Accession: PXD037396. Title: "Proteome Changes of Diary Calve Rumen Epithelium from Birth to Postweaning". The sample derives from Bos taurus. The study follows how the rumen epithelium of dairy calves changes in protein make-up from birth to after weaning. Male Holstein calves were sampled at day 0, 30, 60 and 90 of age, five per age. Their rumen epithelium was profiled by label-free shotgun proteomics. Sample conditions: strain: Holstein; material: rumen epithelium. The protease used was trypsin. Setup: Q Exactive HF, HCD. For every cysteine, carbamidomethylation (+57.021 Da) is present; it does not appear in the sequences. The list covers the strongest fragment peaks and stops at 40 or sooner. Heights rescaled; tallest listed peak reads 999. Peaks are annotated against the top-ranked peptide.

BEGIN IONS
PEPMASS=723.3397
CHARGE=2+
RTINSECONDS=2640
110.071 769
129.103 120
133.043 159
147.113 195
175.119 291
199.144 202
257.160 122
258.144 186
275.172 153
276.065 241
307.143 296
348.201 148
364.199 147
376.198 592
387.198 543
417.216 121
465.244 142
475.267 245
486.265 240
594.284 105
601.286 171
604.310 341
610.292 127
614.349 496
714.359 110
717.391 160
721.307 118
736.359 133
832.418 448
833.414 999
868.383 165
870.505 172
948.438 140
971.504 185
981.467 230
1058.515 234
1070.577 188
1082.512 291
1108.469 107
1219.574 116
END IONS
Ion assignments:
- y(7)+, 833.414
- y(3)+, 387.198
- y(1)+, 175.119
- y(4)+, 486.265
- C(cam) immonium, 133.043
- y(8)+, 948.438
- y(6)+, 736.359
- y(9)+, 1108.469
Best candidate: [Gln->pyro-Glu]-QLICDPSYVPDR
Reliability: very strong
PTMs: cyclisation to pyroglutamate on the N-terminus
Formula: C63H96N16O21S
Calculated mass: 1444.6657 Da
Error: -0.6 ppm
Backbone bonds with an ion: 7 of 11
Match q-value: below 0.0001